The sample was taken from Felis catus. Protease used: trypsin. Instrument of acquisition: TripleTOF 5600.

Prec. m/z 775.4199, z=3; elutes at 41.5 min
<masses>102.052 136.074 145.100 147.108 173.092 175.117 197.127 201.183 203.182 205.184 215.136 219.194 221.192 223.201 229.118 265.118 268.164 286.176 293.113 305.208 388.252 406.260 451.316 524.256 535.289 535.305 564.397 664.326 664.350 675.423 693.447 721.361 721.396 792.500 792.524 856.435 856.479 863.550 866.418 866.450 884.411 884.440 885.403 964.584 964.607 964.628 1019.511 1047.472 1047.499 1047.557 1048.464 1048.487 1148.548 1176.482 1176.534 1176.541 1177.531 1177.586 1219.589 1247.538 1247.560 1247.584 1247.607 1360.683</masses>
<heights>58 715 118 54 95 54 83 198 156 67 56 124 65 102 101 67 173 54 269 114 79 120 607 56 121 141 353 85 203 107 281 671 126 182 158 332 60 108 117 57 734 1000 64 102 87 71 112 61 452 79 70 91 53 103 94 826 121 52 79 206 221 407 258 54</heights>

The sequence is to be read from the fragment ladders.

Charge 3+ and m/z 775.4199 put the neutral mass of the precursor at 2323.238 Da.

y series (read from the C-terminus; start 19.018, water plus a proton):
y1 451.316: +432.298 = K(+304.21)
y2 564.397: +113.081 = L/I
y3 693.447: +129.050 = E
y4 792.524: +99.077 = V
y5 863.550: +71.026 = A
y6 964.607: +101.057 = T
How far from the last y ion to MH+? 1359.64 = a stretch of undetermined residues

In the b series, reading runs from the N-terminus and begins at a proton (1.007):
b1 406.260: +405.253 = T with the terminal +304.21
b2 535.305: +129.045 = E
b3 664.350: +129.045 = E
b4 721.361: +57.011 = G
b5 884.440: +163.079 = Y
b6 1047.499: +163.059 = Y
b7 1176.534: +129.035 = E
b8 1247.584: +71.050 = A
b9 1360.683: +113.099 = L/I

The sequence assigned to this spectrum is (itraq8)-TEEGYYEAITAVELK(itraq8), and its computed mass is 2323.241 Da. Telling L from I takes more than these masses.

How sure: confident
Identified fragments: 136.074 imm. Y | 145.100 internal TA-CO | 173.092 internal TA | 229.118 internal VE | 265.118 internal YE-CO | 268.164 internal AIT-H2O | 286.176 internal AIT | 293.113 internal YE | 388.252 y4-NH3^2 | 406.260 b1 | 451.316 y1 | 535.305 b2 | 564.397 y2 | 664.350 b3 | 675.423 y3-H2O | 693.447 y3 | 721.361 b4 | 792.524 y4 | 856.435 a5 | 863.550 y5 | 866.418 b5-H2O | 884.440 b5 | 964.607 y6 | 1047.499 b6 | 1148.548 a7 | 1176.534 b7 | 1177.531 b7 isotope | 1219.589 a8 | 1247.584 b8 | 1360.683 b9